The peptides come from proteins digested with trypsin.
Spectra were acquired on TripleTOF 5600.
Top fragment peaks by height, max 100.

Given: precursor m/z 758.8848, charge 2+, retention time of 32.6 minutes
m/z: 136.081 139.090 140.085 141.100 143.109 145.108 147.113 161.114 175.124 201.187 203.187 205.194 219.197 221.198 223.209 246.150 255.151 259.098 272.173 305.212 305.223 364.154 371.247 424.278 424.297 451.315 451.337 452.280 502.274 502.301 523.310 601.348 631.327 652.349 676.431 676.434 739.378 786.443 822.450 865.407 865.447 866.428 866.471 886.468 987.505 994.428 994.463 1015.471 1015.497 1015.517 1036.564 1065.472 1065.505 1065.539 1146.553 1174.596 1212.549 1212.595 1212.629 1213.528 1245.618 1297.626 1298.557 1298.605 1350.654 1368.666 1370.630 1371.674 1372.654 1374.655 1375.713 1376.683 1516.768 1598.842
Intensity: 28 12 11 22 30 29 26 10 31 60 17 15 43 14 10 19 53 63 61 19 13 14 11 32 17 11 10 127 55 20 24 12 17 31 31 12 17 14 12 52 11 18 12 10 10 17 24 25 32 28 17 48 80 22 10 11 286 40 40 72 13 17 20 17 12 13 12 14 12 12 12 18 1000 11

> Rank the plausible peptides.
[+304.2054]-FAESFEMVPR
Confidence: 99%

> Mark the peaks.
{"y2": 272.173, "whole tag": 305.212, "y3": 371.247, "a1": 424.278, "b1": 452.280, "y4": 502.274, "b2": 523.310, "y5": 631.327, "b3": 652.349, "y7": 865.407, "b5": 886.468, "a6": 987.505, "y8": 994.463, "b6": 1015.497, "y9": 1065.505, "b7": 1146.553, "b8": 1245.618, "precursor": 1516.768}